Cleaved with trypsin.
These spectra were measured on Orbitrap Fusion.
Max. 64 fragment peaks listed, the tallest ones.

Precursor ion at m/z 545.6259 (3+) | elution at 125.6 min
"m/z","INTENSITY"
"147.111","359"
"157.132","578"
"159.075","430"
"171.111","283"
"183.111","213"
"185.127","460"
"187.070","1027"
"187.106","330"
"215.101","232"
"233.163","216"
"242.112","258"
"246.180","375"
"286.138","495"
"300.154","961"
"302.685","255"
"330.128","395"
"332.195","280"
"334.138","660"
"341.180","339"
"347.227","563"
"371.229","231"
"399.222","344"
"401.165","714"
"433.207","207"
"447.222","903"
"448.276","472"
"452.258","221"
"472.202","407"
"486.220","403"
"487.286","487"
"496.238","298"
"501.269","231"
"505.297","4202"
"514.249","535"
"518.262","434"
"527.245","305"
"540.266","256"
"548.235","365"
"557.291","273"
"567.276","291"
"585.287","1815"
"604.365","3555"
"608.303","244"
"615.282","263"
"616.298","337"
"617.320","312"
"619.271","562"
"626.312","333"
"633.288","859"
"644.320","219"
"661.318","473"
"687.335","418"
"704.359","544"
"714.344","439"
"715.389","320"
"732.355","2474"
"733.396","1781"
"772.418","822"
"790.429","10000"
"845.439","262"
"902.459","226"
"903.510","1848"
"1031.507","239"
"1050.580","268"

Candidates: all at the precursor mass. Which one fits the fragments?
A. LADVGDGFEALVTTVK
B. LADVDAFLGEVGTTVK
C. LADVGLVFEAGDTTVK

LADVDAFLGEVGTTVK, candidate B. Number of matched b and y ions: 7 for A, 20 for B and 7 for C.

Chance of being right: 99%
Ion assignments: y1 147.111, y2 246.180, y3 347.227, y4 448.276, y5 505.297, y6 604.365, y6++ 302.685, y8 790.429, y9 903.510, y9++ 452.258, y10 1050.580, b2 185.127, b3 300.154, b4 399.222, b5 514.249, b6 585.287, b7 732.355, b8 845.439, b9 902.459, b10 1031.507, y5-H2O 487.286, y7-H2O 715.389, y8-H2O 772.418, b5-H2O 496.238, b6-H2O 567.276, b7-H2O 714.344, a2 157.132, a4 371.229, a6 557.291, a7 704.359, internal GT 159.075, internal LG 171.111, internal AD 187.070, internal DV-CO 187.106, internal DV 215.101, internal ADV 286.138, internal DVD 330.128, internal AFL 332.195, internal DAF 334.138, internal ADVD 401.165, internal VDAF 433.207, internal DAFL 447.222